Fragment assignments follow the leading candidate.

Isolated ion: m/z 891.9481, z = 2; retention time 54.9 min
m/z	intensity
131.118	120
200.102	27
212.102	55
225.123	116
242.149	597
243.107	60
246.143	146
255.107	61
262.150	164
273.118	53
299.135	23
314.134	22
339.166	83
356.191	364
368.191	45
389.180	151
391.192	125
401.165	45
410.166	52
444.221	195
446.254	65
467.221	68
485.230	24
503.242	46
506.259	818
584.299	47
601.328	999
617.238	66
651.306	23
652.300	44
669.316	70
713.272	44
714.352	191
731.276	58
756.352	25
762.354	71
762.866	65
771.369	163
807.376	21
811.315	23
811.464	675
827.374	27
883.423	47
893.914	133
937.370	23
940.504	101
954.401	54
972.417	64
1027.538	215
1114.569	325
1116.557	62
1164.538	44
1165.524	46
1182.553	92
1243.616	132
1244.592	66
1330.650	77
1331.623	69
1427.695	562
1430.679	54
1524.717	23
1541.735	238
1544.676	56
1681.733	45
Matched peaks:
| m/z | ion |
|---|---|
| 262.150 | y2+ +SR |
| 391.192 | y3+ +E |
| 601.328 | y5+ +PL |
| 811.464 | y7+ +PI |
| 940.504 | y8+ +E |
| 1027.538 | y9+ +S |
| 1114.569 | y10+ +S |
| 1243.616 | y11+ +E |
| 1330.650 | y12+ +S |
| 1427.695 | y13+ +P |
| 714.352 | y13++ |
| 1541.735 | y14+ +N |
| 771.369 | y14++ |
| 242.149 | b2+ +LQ |
| 356.191 | b3+ +N |
| 669.316 | b6+ +PSE |
| 756.352 | b7+ +S |
| 972.417 | b9+ +SE |
| 1182.553 | b11+ +PI |
| 584.299 | y5-NH3+ |
| 1524.717 | y14-NH3+ |
| 762.866 | y14-NH3++ |
| 225.123 | b2-NH3+ |
| 339.166 | b3-NH3+ |
| 651.306 | b6-H2O+ |
| 1164.538 | b11-H2O+ |
| 1165.524 | b11-NH3+ |
| 883.423 | precursor-NH3++ |
| 212.102 | NP internal |
| 243.107 | QN internal |
| 299.135 | NPS internal |
| 314.134 | PSE internal |
| 401.165 | PSES internal |
| 617.238 | PSESSE internal |
Sequence: LQNPSESSEPIPLESR
Reliability: secure
Modified residues: none
Precursor mass error: +1.2 ppm
Share of listed intensity explained: 69%
Bond coverage: 11 of 15
Protein: Alpha-S1-casein (CSN1S1, P47710)
Precursor neutral mass: 1781.882 Da

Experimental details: This sample is of Homo sapiens origin. The sample: material: tracheal aspirate; clinical group: intubated premature infant with lung injury. Protein cleavage by trypsin. MS/MS on Q Exactive, fragmentation by HCD.